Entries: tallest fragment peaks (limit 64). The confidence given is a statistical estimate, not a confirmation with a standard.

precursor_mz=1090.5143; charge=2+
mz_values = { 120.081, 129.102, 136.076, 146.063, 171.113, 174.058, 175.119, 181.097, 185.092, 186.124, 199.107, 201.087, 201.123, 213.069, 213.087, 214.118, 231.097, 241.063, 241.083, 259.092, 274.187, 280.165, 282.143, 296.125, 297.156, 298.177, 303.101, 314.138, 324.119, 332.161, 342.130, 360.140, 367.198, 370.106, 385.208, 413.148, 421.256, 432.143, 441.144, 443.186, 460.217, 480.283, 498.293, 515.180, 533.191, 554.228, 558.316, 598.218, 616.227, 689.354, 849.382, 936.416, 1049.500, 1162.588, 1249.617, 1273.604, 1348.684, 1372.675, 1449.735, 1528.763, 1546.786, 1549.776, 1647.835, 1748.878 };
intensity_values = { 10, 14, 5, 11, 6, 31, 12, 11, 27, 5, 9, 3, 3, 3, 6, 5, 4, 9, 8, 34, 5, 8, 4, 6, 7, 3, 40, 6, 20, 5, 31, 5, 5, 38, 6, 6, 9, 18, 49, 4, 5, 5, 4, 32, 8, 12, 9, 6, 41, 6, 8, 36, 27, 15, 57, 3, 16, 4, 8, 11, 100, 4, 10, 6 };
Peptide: [Acetyl]-MEETTPTVSLISC[Carbamidomethyl]MHFVR - 99%
Formula: C93H150N24O30S3
Monoisotopic mass: 2179.0112 Da
Error: +1.3 ppm
Matched intensity: 72%
Cleavages seen: 17 of 17
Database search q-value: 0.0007
Marked peaks: 120.081 = immonium F; 146.063 = a1; 171.113 = int TP-CO; 174.058 = b1; 175.119 = y1; 181.097 = int TP-H2O; 199.107 = int TP; 201.123 = int TV; 213.087 = int ET-H2O; 231.097 = int ET; 241.083 = int EE-H2O; 259.092 = int EE; 274.187 = y2; 280.165 = int PTV-H2O; 298.177 = int PTV; 303.101 = b2; 342.130 = int EET-H2O; 360.140 = int EET; 385.208 = int PTVS; 421.256 = y3; 432.143 = b3; 498.293 = int PTVSL; 515.180 = b4-H2O; 533.191 = b4; 558.316 = y4; 616.227 = b5-H2O; 689.354 = y5; 849.382 = y6; 936.416 = y7; 1049.500 = y8; 1162.588 = y9; 1249.617 = y10; 1348.684 = y11; 1449.735 = y12; 1528.763 = y13-H2O; 1546.786 = y13; 1647.835 = y14; 1748.878 = y15

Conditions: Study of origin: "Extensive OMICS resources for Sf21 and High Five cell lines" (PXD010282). Species listed for the study: Spodoptera frugiperda and Trichoplusia ni. Experimental condition: strain: Sf21; material: cells; extract: tryptic peptides, high pH reversed-phase prefractionated; method: MaxQuant Andromeda peak list, HCD FTMS. Protease: trypsin. Multiply charged fragments may be listed at their singly charged m/z, since the data were charge-deconvoluted.